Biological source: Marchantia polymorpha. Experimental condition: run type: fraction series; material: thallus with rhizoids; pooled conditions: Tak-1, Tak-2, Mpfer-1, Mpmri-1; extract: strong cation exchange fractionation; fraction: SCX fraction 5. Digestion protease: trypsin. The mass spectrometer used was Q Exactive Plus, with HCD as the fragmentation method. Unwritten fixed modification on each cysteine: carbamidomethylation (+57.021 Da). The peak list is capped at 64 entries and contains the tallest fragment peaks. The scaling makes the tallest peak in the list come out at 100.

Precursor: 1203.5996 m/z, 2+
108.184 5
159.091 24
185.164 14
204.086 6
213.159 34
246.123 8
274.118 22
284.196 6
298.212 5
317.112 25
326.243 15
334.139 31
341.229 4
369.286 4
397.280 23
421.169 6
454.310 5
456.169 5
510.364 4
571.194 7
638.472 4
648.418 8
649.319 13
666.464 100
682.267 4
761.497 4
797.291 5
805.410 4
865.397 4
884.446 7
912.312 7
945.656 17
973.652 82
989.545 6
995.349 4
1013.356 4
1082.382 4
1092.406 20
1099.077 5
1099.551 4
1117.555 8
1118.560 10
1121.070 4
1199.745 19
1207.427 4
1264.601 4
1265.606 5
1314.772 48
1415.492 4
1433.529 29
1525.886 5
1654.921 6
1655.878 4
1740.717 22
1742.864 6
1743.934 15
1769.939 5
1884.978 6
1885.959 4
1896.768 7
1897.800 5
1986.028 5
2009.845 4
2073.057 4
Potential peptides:
1. VLIALRPPLPEDPNEDDTSWE [almost certain]
PTMs: none
Monoisotopic mass: 2405.1751 Da
Mass error: +4.0 ppm
Matched intensity: 76%
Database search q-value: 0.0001
Observed mass: 2405.185 Da
Order taken from the database: V1-L2, P7-L9, P10-E11, N14-E15, W20-E21
Identified fragments:
108.184 5 unknown
159.091 24 imm(W)
185.164 14 a2
204.086 6 unknown
213.159 34 b2
246.123 8 internal SW-CO
274.118 22 internal SW
284.196 6 unknown
298.212 5 internal LIA
317.112 25 unknown
326.243 15 b3
334.139 31 y2
341.229 4 internal ALR
369.286 4 a4
397.280 23 b4
421.169 6 y3
454.310 5 internal IALR
456.169 5 internal EDPN
510.364 4 b5
571.194 7 internal PNEDD
638.472 4 a6
648.418 8 unknown
649.319 13 internal PPLPED
666.464 100 b6
682.267 4 internal PEDPNE
761.497 4 unknown
797.291 5 unknown
805.410 4 unknown
865.397 4 unknown
884.446 7 unknown
912.312 7 unknown
945.656 17 a9
973.652 82 b9
989.545 6 unknown
995.349 4 y8
1013.356 4 unknown
1082.382 4 unknown
1092.406 20 y9
1099.077 5 unknown
1099.551 4 unknown
1117.555 8 unknown
1118.560 10 unknown
1121.070 4 unknown
1199.745 19 b11
1207.427 4 y10
1264.601 4 unknown
1265.606 5 unknown
1314.772 48 b12
1415.492 4 unknown
1433.529 29 y12
1525.886 5 unknown
1654.921 6 b15
1655.878 4 unknown
1740.717 22 y15
1742.864 6 unknown
1743.934 15 unknown
1769.939 5 b16
1884.978 6 b17
1885.959 4 unknown
1896.768 7 unknown
1897.800 5 unknown
1986.028 5 b18
2009.845 4 unknown
2073.057 4 b19